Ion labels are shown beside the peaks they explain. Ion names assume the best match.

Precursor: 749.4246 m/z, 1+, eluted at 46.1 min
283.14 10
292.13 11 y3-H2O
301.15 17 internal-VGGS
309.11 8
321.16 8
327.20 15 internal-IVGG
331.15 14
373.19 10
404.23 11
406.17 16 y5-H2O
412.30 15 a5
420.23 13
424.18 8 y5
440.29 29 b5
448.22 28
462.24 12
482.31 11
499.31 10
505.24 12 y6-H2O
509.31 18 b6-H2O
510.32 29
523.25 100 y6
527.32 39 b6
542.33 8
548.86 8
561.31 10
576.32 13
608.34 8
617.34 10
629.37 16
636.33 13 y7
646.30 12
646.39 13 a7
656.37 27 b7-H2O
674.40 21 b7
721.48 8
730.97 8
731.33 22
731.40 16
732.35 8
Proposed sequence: LIVGGSFG
Conf.: near certain
Modified residues: none
Mass error: +7.2 ppm
Backbone bonds with an ion: 6 of 7
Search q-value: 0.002
Residues whose order the peaks leave open: none

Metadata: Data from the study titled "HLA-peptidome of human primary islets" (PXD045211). The sample derives from Homo sapiens. Sample conditions: material: pancreatic islets; clinical group: non-diabetic donor; treatment: none (untreated); extract: HLA class I-bound peptides (W6/32 immunoprecipitation). Digestion: none; peptides measured without protease treatment. Mass spectrometer used: timsTOF SCP.